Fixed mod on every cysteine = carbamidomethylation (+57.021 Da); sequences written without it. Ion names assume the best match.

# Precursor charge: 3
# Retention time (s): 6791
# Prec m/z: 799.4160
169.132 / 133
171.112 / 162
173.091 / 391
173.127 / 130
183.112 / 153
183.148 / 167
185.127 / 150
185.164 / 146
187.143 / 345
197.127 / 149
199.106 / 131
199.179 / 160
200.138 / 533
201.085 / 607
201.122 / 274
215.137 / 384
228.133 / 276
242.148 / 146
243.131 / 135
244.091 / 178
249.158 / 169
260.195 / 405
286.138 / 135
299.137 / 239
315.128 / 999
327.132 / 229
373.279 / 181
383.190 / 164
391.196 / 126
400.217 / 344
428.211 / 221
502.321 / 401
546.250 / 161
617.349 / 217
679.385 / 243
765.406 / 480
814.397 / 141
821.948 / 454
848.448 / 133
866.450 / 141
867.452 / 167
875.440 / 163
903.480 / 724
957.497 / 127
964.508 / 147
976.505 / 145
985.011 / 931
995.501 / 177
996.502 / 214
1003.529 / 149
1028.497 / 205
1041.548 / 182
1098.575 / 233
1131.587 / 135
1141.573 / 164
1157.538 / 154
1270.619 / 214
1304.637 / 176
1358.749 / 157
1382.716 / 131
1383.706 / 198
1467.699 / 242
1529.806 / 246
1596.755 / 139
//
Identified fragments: 260.20 y2+; 373.28 y3+; 187.14 y3++; 502.32 y4+; 617.35 y5+; 1003.53 y8+; 1131.59 y9+; 679.39 y11++; 1529.81 y13+; 765.41 y13++; 821.95 y14++; 903.48 y15++; 985.01 y16++; 1041.55 y17++; 1098.58 y18++; 201.09 b2+; 315.13 b3+; 428.21 b4+; 976.51 y16-NH3++; 173.09 a2+; 400.22 a4+; 171.11 internal-IG; 200.14 internal-NI-CO; 215.14 internal-EL-CO; 228.13 internal-NI; 242.15 internal-IQ; 243.13 internal-EL; 244.09 internal-EN; 286.14 internal-IGD; 299.14 internal-YY-CO; 327.13 internal-YY; 391.20 internal-NIY
ID: AENIYYIGDLIQRTEN(+0.98)ELLK
Certainty: almost certain
Mods: deamidation on N16
Theoretical neutral mass: 2395.2271 Da
Error: -0.4 ppm
Intensity explained: 67%
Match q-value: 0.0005

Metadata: Enzymatic digestion was performed using trypsin. Recorded with HCD fragmentation (instrument: Q Exactive Plus).